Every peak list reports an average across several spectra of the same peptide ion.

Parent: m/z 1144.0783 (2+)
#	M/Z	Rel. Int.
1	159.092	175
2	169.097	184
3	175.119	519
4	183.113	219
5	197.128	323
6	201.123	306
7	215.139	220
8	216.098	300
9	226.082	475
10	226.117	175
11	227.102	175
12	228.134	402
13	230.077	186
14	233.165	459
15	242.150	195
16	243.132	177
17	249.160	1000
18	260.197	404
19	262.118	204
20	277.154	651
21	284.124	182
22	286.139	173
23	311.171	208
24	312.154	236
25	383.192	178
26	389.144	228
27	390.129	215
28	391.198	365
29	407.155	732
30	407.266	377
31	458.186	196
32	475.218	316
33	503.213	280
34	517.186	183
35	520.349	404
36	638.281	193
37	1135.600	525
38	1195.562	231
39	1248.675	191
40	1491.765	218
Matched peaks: 260.20 -> y2, 407.27 -> y3, 520.35 -> y4, 1135.60 -> y10, 1248.68 -> y11, 1491.77 -> y13, 277.15 -> b2, 391.20 -> b3, 503.21 -> b4-NH3, 249.16 -> a2, 389.14 -> int. NEY-H2O, 407.16 -> int. NEY, 458.19 -> int. NDEV
Hits:
1. YLNEYLDQISANDEVLFLK [fairly confident, 90%]
Elemental formula: C105H159N23O34
Calculated monoisotopic mass: 2286.1420 Da
Matched intensity: 45%
Cleavages seen: 8 of 18
Protein match: Probable cyclic di-GMP phosphodiesterase PdeI (pdeI, P75800)
Position in protein: 202-220
Order taken from the database: Y1-L2, E4-L6, D7-Q8, S10-V15, L18-K19

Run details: The sample comes from Escherichia coli. Dissociation method: HCD.